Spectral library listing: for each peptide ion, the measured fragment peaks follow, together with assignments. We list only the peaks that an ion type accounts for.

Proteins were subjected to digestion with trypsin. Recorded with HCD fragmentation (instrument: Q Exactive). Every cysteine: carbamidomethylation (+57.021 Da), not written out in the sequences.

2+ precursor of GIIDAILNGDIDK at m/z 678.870
BEGIN PEAKS
Mz = 129.102, I = 42, annotation = y1-H2O
Mz = 130.086, I = 19, annotation = y1-NH3
Mz = 143.118, I = 100, annotation = a2
Mz = 147.113, I = 34, annotation = y1
Mz = 171.113, I = 53, annotation = b2
Mz = 262.139, I = 27, annotation = y2
Mz = 284.197, I = 8, annotation = b3
Mz = 286.139, I = 7, annotation = int. GDI
Mz = 287.098, I = 15, annotation = int. NGD
Mz = 300.155, I = 46, annotation = int. IDA
Mz = 375.222, I = 20, annotation = y3
Mz = 400.183, I = 16, annotation = int. LNGD
Mz = 413.239, I = 12, annotation = int. IIDA
Mz = 442.265, I = 10, annotation = a5
Mz = 470.261, I = 23, annotation = b5
Mz = 490.250, I = 7, annotation = y4
Mz = 547.272, I = 20, annotation = y5
Mz = 661.313, I = 34, annotation = y6
Mz = 774.397, I = 58, annotation = y7
Mz = 887.483, I = 22, annotation = y8
Mz = 958.520, I = 18, annotation = y9
Mz = 1073.548, I = 22, annotation = y10
Mz = 1186.628, I = 8, annotation = y11
END PEAKS
Confidence: 99%